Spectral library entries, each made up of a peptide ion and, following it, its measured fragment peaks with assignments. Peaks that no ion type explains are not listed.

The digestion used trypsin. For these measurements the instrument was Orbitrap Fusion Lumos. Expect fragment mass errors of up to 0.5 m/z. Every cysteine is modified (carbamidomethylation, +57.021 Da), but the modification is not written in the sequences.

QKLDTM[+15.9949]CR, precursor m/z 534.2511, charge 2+
  811.28 [100] [y6]
  698.28 [38] [y5]
  583.23 [33] [y4]
  525.06 [46] [precursor-H2O++]
  353.25 [15] [b3-NH3]
  352.08 [15] [b3-H2O]
  239.14 [48] [b2-H2O]
  175.05 [36] [y1]
Chance of being right: 0.98